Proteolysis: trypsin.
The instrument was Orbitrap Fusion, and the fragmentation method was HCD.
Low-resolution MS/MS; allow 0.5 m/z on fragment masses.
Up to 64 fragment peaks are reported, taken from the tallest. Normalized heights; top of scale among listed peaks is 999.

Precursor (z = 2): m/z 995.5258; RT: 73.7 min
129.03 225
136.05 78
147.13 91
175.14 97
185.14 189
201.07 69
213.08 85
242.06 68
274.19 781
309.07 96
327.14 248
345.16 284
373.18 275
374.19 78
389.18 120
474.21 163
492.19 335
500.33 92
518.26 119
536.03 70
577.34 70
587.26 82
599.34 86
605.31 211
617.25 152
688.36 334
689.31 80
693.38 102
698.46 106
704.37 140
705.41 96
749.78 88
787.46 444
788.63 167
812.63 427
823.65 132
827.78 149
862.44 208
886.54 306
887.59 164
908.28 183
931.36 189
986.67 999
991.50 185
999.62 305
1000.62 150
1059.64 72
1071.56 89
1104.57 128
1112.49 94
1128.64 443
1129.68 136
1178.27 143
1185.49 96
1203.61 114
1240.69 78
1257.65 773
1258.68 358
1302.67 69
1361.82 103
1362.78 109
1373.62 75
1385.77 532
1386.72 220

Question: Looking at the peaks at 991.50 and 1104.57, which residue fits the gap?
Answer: Spacing 113.07 -> leucine or isoleucine (L/I), residue mass 113.08.

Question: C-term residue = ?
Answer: That is arginine (R).

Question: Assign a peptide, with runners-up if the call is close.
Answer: ESQFLKEELVVAVEDVR
Reliability: high, 99%

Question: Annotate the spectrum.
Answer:
175.14,y(1)
274.19,y(2)
327.14,b(3)-H2O
345.16,b(3)
389.18,y(3)
474.21,b(4)-H2O
492.19,b(4)
500.33,y(9)^2 or y(4)-H2O
518.26,y(4)
577.34,a(5)
587.26,b(5)-H2O
599.34,y(5)-H2O
605.31,b(5)
617.25,y(5)
688.36,y(6)
689.31,y(6)+i
693.38,y(12)^2
787.46,y(7)
788.63,y(7)+i
823.65,y(14)^2
862.44,b(7)
886.54,y(8)
887.59,y(8)+i
986.67,prec-H2O^2
991.50,b(8)
999.62,y(9)
1000.62,y(9)+i
1104.57,b(9)
1128.64,y(10)
1129.68,y(10)+i
1203.61,b(10)
1240.69,y(11)-NH3
1257.65,y(11)
1258.68,y(11)+i
1302.67,b(11)
1373.62,b(12)
1385.77,y(12)
1386.72,y(12)+i

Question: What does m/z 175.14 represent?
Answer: That peak, m/z 175.14, is y(1): the last residue (R), charge 1+.

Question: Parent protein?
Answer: Catenin alpha-1 (Ctnna1, P26231), residues 82 to 98.

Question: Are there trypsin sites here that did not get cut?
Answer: Cleavage did not occur after K6; the total is 1.